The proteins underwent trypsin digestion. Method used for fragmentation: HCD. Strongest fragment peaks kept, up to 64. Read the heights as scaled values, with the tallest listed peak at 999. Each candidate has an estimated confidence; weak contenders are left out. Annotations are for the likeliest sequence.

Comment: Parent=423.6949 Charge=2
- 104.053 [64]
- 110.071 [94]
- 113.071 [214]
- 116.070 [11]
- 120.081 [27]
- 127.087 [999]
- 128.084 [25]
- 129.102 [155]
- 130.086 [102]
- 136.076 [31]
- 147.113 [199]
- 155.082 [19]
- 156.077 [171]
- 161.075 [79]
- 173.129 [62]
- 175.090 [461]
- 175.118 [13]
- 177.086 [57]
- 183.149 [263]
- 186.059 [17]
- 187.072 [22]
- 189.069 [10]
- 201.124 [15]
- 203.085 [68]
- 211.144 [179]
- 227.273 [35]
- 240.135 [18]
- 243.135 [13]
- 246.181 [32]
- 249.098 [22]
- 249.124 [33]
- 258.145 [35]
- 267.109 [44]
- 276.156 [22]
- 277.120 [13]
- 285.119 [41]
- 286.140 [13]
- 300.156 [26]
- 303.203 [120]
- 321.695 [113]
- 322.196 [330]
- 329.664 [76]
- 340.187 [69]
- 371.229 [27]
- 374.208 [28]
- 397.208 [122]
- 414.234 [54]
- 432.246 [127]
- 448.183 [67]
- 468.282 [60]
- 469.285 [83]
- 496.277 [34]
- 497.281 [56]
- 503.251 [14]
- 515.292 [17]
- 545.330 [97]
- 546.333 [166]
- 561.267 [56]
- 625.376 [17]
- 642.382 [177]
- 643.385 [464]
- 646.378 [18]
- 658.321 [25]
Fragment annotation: 156.077 y1 +H | 285.119 y2 +E | 448.183 y3 +Y | 561.267 y4 +L | 658.321 y5 +P | 329.664 y5²⁺ | 189.069 b2 +GM | 267.109 y2-H2O | 161.075 a2 | 104.053 immonium M | 110.071 immonium H | 136.076 immonium Y
Interpretation: GMPLYEH
Conf.: fair
Measured neutral mass: 845.375 Da